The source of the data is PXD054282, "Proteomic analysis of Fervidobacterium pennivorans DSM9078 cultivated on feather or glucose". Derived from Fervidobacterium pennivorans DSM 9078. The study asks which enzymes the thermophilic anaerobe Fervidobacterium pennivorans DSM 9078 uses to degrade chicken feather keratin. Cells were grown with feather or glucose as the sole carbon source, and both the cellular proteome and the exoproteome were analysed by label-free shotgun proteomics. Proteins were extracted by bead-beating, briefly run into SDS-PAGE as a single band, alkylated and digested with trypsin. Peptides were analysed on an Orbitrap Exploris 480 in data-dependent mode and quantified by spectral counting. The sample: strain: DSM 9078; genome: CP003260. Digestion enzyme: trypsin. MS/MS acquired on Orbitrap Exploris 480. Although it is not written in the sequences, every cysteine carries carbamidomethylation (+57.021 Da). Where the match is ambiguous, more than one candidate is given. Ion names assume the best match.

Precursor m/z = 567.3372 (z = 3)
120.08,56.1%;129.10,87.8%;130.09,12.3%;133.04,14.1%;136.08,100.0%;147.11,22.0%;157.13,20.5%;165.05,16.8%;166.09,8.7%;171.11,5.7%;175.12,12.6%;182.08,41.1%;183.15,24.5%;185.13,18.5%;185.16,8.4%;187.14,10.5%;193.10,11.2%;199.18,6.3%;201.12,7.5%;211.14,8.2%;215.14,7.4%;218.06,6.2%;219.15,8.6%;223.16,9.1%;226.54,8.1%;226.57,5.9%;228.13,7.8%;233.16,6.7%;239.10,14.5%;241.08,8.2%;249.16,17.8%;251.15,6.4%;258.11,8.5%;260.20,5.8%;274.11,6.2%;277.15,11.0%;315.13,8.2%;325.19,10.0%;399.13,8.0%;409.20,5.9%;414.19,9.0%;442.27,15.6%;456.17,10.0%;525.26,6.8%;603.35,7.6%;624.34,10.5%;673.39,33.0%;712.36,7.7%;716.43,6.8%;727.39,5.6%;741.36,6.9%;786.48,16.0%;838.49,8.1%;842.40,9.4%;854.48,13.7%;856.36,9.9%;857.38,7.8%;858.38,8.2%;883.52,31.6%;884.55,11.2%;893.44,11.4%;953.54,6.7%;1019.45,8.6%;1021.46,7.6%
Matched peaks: {"147.11": "y1", "260.20": "y2", "673.39": "y6", "786.48": "y7", "883.52": "y8", "442.27": "y8(2+)", "603.35": "b5", "716.43": "b6", "129.10": "y1-18", "130.09": "y1-17", "219.15": "a2", "315.13": "internal GEQ", "624.34": "internal PLGEQV", "120.08": "immonium F"}
Match: VFKVEITPLGEQVIK (confidence 99%)
Precursor error: -1.3 ppm
Matched intensity: 35%
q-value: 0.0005
Source protein: Transcriptional regulator (Ferpe_0781, H9UBK5)
Species: Fervidobacterium pennivorans
Measured neutral mass: 1698.990 Da